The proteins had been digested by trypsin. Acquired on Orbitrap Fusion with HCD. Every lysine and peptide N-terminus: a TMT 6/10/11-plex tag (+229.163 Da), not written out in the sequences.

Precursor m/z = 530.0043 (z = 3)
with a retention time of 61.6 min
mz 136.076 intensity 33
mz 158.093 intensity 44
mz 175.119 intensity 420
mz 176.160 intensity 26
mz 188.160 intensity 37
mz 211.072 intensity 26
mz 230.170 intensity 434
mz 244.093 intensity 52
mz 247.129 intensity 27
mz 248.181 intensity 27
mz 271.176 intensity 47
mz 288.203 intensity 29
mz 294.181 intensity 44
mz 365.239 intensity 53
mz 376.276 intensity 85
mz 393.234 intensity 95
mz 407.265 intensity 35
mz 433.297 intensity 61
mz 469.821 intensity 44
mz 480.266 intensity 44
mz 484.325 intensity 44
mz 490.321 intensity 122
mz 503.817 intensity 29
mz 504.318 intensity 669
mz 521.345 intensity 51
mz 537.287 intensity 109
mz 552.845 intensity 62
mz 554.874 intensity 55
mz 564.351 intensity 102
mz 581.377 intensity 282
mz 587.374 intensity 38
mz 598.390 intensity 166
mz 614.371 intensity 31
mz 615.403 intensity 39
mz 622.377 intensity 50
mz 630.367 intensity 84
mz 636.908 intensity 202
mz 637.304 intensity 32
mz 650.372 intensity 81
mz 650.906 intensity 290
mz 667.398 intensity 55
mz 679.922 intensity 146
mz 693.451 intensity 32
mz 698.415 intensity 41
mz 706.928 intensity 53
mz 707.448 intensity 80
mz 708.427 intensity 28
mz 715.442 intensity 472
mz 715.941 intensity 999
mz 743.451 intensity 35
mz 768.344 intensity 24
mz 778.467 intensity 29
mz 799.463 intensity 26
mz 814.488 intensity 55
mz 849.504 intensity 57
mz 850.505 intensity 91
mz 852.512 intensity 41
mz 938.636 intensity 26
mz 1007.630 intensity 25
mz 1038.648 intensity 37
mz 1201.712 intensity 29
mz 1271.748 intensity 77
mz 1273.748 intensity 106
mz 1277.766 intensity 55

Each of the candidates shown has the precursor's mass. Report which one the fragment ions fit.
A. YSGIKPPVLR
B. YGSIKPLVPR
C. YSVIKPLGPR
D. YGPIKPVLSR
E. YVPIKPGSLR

A. Totals of matched b and y ions: 17 for A, 13 for B, 6 for C, 5 for D and 6 for E.

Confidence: 99%
Matched peaks: 175.119 -> y_1 | 288.203 -> y_2 | 484.325 -> y_4 | 581.377 -> y_5 | 938.636 -> y_6 | 469.821 -> y_6^2+ | 554.874 -> y_8^2+ | 598.390 -> y_9^2+ | 393.234 -> b_1 | 480.266 -> b_2 | 537.287 -> b_3 | 650.372 -> b_4 | 1007.630 -> b_5 | 504.318 -> b_5^2+ | 552.845 -> b_6^2+ | 650.906 -> b_8^2+ | 707.448 -> b_9^2+ | 158.093 -> y_1-NH3 | 271.176 -> y_2-NH3 | 564.351 -> y_5-NH3 | 365.239 -> a_1 | 622.377 -> a_4 | 294.181 -> int. PPV | 407.265 -> int. PPVL | 615.403 -> int. SGIK | 136.076 -> imm Y | 230.170 -> tag ion